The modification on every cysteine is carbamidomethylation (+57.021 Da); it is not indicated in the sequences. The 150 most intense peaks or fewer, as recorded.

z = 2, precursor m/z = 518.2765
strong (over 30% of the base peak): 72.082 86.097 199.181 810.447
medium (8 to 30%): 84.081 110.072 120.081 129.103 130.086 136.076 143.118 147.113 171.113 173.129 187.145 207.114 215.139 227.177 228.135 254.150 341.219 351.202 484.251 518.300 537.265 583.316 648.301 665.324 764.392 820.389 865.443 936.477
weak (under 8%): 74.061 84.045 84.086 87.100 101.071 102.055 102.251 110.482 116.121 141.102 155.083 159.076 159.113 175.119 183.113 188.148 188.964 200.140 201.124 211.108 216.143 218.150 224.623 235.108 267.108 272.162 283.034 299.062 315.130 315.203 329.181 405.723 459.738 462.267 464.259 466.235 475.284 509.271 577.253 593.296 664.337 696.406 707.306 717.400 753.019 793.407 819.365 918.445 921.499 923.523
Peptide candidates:
1. VATVQADGFK, 99%
Modifications: none | Theoretical neutral mass: 1034.5397 Da | Error: -1.2 ppm | Explained intensity: 39% | Cleavages seen: 8 of 9
Peaks accounted for: 72.082: Imm-V, 74.061: Imm-T, 84.045: Imm-Q-NH3, 84.081: Imm-K-NH3, 101.071: Imm-Q, 120.081: Imm-F, 129.103: y1-H2O, 130.086: y1-NH3, 143.118: a2, 147.113: y1, 171.113: b2, 254.150: b3-H2O, 272.162: b3, 315.130: int(QAD), 329.181: int(TVQ), 351.202: y3, 459.738: y9-H2O^2, 466.235: y4, 509.271: precursor-H2O^2, 537.265: y5, 648.301: y6-NH3, 665.324: y6, 764.392: y7, 865.443: y8, 936.477: y9

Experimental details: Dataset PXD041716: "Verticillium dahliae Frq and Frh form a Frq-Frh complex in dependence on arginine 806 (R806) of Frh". Taxonomy: Verticillium dahliae JR2. Sample details: strain: JR2; material: mycelium; medium: simulated xylem medium; time: 2 days; extract: GFP pull-down eluate. Proteins were cut into peptides with trypsin. Data were collected on Q Exactive HF. Where isotope peaks gave a fragment's charge, it was converted to its singly charged m/z.